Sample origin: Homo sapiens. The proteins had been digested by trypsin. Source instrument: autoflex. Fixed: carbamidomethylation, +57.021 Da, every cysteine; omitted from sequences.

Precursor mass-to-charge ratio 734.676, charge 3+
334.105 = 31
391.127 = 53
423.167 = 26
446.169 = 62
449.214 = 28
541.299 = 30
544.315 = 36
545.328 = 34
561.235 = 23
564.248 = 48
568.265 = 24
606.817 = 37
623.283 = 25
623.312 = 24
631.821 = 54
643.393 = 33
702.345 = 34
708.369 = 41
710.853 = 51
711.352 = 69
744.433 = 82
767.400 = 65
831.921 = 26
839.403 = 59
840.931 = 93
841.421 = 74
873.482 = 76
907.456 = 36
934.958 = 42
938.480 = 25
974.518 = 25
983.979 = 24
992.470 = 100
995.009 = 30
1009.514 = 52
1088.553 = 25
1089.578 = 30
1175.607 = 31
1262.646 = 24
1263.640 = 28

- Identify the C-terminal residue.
  That is lysine (K).

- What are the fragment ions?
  {"544.32": "y4", "643.39": "y5", "744.43": "y6", "873.48": "y7", "974.52": "y8", "1088.55": "y9", "1175.61": "y10", "1262.65": "y11", "631.82": "y11²⁺", "710.85": "y13²⁺", "767.40": "y14²⁺", "840.93": "y15²⁺", "934.96": "y17²⁺", "992.47": "y18²⁺", "334.11": "b3", "391.13": "b4", "623.31": "y11-NH3²⁺", "702.35": "y13-NH3²⁺", "831.92": "y15-H2O²⁺", "983.98": "y18-NH3²⁺", "711.35": "y13²⁺ isotope", "1263.64": "y11 isotope"}

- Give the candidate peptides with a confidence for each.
  1. SMDGMFLSASSNTETVHIFK 99%

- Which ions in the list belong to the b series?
  b3 and b4.

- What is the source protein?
  WD repeat domain phosphoinositide-interacting protein 2 (WIPI2, Q9Y4P8), residues 257 to 276.